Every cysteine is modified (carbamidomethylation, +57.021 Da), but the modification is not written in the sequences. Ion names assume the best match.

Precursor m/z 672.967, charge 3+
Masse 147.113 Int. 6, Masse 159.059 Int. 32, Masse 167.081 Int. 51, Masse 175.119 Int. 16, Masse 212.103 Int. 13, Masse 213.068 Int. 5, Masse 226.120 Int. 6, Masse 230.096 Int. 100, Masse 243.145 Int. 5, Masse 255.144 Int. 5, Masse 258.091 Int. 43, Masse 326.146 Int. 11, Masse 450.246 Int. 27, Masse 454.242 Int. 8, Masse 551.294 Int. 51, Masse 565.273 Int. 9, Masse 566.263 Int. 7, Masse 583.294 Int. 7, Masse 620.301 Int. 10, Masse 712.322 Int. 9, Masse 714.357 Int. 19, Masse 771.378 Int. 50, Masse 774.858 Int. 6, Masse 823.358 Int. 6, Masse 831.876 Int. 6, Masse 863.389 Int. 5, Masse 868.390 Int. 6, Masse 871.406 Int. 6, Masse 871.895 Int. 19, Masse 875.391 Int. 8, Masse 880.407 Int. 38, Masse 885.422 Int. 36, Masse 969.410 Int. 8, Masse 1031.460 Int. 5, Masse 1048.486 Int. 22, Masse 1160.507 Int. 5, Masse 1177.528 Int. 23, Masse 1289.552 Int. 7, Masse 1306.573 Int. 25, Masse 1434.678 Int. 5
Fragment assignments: y1 at 175.119; y4 at 450.246; y5 at 551.294; y6 at 714.357; y7 at 771.378; y8 at 885.422; y9 at 1048.486; y10 at 1177.528; y11 at 1306.573; y12 at 1434.678; y13²⁺ at 774.858; y14²⁺ at 831.876; y15²⁺ at 880.407; b2 at 258.091; b8 at 969.410; y8-NH3 at 868.390; y9-NH3 at 1031.460; y10-NH3 at 1160.507; y11-NH3 at 1289.552; y15-H2O²⁺ at 871.406; y15-NH3²⁺ at 871.895; a1 at 159.059; a2 at 230.096; int(PN) at 212.103; int(NK) at 243.145; int(PNN) at 326.146; int(PNNK) at 454.242; int(PNNKEE) at 712.322
Peptide call: [Delta:H(2)C(2)]-CAPNNKEEYNGYTGAFR (90%)
Modifications: an acetaldehyde adduct on the N-terminus | Calculated mass: 2015.8796 Da | Share of listed intensity explained: 83% | Backbone bonds with an ion: 13 of 16 | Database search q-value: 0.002 | Observed mass: 2015.879 Da

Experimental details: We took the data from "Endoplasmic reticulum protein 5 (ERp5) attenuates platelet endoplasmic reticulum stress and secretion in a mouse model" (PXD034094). Source organism: Mus musculus. The study asks how loss of the intracellular protein disulphide isomerase ERp5 (Pdia6) affects platelet ER stress and secretion, using mice with a platelet-specific ERp5 knockout (Pf4Cre+/ERp5fl/fl) and wild-type controls. Platelet lysates and thrombin-activated releasates were profiled by label-free proteomics. Experimental condition: genotype: wild type; material: platelet releasate; treatment: thrombin 0.5 U/ml; time: 5 min; sex: male. Cleaved with trypsin. Instrument: Q Exactive HF, HCD.